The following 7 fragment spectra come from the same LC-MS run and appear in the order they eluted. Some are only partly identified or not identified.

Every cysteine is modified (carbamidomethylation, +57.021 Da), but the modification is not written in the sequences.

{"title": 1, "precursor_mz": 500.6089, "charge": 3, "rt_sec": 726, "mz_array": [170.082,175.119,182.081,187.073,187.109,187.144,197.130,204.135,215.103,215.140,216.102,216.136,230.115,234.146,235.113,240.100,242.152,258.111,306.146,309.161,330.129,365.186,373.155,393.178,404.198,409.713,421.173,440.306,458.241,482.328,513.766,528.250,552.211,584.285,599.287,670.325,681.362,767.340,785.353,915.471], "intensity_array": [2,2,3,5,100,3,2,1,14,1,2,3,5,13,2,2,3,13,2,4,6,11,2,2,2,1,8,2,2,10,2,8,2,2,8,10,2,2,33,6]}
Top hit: LTQIQPHSYVQGK picked at isotope +1
Assignment confidence: confident
Molecular formula: C67H107N19O20 | Share of listed intensity explained: 44%
Fragment ions: y2 = 204.135; y4²⁺ = 216.136; y6 = 681.362; y7²⁺ = 409.713; y8 = 915.471; y8²⁺ = 458.241; b2 = 215.140; y2-NH3 = 187.109; b2-H2O = 197.130; a2 = 187.144; internal TQ = 230.115; internal QI = 242.152; internal PHSYV = 584.285

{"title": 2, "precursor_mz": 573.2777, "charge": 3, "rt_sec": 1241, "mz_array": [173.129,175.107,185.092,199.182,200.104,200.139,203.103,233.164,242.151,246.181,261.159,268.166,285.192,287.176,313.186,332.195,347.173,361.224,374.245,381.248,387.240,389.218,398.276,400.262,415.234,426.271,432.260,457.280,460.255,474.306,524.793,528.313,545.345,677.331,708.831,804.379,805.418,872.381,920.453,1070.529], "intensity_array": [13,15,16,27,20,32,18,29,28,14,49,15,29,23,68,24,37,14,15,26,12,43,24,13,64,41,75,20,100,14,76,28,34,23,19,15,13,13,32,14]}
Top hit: TTVCSVN[Deamidated]HDACLLVK
Assignment confidence: possible
Fragment ions: y2 = 246.181; y9 = 1070.529; y12²⁺ = 708.831; b2 = 203.103; b2-H2O = 185.092; a2 = 175.107

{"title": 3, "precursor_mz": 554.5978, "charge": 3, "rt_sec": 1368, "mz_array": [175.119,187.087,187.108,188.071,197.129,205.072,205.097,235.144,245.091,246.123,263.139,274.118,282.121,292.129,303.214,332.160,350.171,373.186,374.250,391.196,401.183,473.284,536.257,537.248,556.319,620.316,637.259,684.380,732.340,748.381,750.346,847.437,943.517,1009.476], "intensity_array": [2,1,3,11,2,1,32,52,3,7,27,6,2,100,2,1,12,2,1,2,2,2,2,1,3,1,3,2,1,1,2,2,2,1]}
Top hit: GHSPEEIYQM[Oxidation]ALNR picked at isotope +1
Assignment confidence: probable
Molecular formula: C70H109N21O24S | Share of listed intensity explained: 6%
Fragment ions: y1 = 175.119; y4 = 473.284; y5 = 620.316; y6 = 748.381; b3 = 282.121; b6 = 637.259; b7 = 750.346; y5-CH4SO = 556.319; y6-CH4SO = 684.380; b7-H2O = 732.340

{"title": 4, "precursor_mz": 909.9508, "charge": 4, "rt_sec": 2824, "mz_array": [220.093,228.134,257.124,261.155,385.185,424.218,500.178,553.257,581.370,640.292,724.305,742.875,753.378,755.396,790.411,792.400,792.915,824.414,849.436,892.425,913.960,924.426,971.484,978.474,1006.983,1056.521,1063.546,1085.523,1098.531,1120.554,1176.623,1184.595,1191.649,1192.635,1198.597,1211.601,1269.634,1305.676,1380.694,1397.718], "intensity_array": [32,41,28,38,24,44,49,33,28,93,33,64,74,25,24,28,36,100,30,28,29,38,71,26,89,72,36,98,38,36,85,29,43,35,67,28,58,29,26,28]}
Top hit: KN[Deamidated]GKSPMVGGLLDADVNEEGVQQALNFALSEYNK
Assignment confidence: likely
Fragment ions: y2 = 261.155; y3 = 424.218; y4 = 553.257; y5 = 640.292; y6 = 753.378; y7 = 824.414; y8 = 971.484; y9 = 1085.523; y10 = 1198.597; y11 = 1269.634; y12 = 1397.718; b15²⁺ = 742.875; b16²⁺ = 792.400; b17²⁺ = 849.436; b18²⁺ = 913.960; b19²⁺ = 978.474; b20²⁺ = 1006.983; b21²⁺ = 1056.521; b22²⁺ = 1120.554; b23²⁺ = 1184.595; y12-NH3 = 1380.694; b24-NH3²⁺ = 1211.601; internal VQ = 228.134; internal QQ = 257.124

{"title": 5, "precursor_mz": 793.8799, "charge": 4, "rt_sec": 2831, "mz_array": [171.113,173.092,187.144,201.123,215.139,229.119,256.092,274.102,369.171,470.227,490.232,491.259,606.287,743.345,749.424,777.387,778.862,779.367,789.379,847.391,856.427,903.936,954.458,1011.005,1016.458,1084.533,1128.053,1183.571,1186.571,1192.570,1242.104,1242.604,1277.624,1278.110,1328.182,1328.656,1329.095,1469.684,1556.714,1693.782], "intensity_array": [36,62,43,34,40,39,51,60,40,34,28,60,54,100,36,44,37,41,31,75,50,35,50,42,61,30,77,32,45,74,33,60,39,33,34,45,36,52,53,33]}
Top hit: MN[Deamidated]GTLTAVESFLTLHSGPEGLCIHDGTWK
Assignment confidence: probable
Molecular formula: C139H214N36O45S2 | Share of listed intensity explained: 82%
Fragment ions: y4 = 491.259; y5 = 606.287; y6 = 743.345; y7 = 856.427; y8 = 1016.458; y10 = 1186.571; y13 = 1469.684; y14 = 1556.714; y14²⁺ = 778.862; y15 = 1693.782; y15²⁺ = 847.391; y16²⁺ = 903.936; y17²⁺ = 954.458; y18²⁺ = 1011.005; y19²⁺ = 1084.533; y20²⁺ = 1128.053; y21²⁺ = 1192.570; y22²⁺ = 1242.104; y23²⁺ = 1277.624; b8 = 789.379; y21-H2O²⁺ = 1183.571; internal AV = 171.113; internal TA = 173.092; internal TL-CO = 187.144; internal VE-CO = 201.123; internal TL = 215.139; internal VE = 229.119; internal N[Deamidated]GT-H2O = 256.092; internal N[Deamidated]GT = 274.102; y14²⁺ M+1 = 779.367; y22²⁺ M+1 = 1242.604

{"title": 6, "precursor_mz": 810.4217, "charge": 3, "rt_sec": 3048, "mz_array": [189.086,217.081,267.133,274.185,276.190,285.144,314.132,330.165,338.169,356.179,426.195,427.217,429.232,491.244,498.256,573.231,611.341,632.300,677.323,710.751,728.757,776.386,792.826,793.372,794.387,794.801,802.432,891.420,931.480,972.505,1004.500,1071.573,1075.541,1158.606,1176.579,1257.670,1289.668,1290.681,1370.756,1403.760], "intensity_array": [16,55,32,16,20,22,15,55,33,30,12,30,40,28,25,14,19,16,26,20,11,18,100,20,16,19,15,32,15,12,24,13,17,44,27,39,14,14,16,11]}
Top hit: ALTAASEAACLIVSVDETIKNPR
Assignment confidence: possible
Fragment ions: y8 = 972.505; y9 = 1071.573; y10 = 1158.606; y11 = 1257.670; y12 = 1370.756

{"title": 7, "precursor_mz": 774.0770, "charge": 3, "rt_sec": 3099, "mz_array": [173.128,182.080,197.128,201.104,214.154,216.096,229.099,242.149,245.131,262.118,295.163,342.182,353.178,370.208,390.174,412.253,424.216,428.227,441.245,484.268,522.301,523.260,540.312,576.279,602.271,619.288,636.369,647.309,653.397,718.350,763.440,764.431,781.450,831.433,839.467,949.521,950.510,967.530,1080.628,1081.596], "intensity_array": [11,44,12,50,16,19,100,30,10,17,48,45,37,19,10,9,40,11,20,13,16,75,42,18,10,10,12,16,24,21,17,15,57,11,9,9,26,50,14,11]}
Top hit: QLQAVLQWIAASQFNVPMLY
Assignment confidence: confident
Molecular formula: C109H166N26O28S | Share of listed intensity explained: 87%
Fragment ions: y1 = 182.080; y2 = 295.163; y4 = 523.260; b2 = 242.149; b3 = 370.208; b4 = 441.245; b5 = 540.312; b6 = 653.397; b7 = 781.450; b8 = 967.530; b9 = 1080.628; b3-NH3 = 353.178; b4-NH3 = 424.216; b5-H2O = 522.301; b6-NH3 = 636.369; b7-H2O = 763.440; b7-NH3 = 764.431; b8-H2O = 949.521; b8-NH3 = 950.510; a2 = 214.154; internal VP = 197.128; internal PM-CO = 201.104; internal SQ = 216.096; internal PM = 229.099; internal ML = 245.131; internal FN = 262.118; internal PML = 342.182; internal QFN = 390.174; internal LQAV = 412.253; internal LQW = 428.227

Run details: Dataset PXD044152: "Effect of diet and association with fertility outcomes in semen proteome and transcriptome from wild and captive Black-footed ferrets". organism=Mustela nigripes. Semen from wild and captive black-footed ferrets kept on different diets (wild prairie dog diet, control horsemeat diet, vitamin E supplemented diet, carcass diet) was profiled by proteomics and transcriptomics to explore links between diet, captivity and fertility. For proteomics, semen from animals of the same diet group was pooled because protein amounts were small. Semen pellets lysed in RIPA buffer with protease/phosphatase inhibitors; S-Trap tryptic digestion; C18 nanoLC (60 min) on Orbitrap Exploris 480, data-dependent top-30 HCD acquisition; label-free quantification with MSFragger/IonQuant. Recorded for this sample: material: semen (pooled by diet group); method: C18 nanoLC 60 min, Orbitrap Exploris 480, data-dependent acquisition. Digestion was done with trypsin.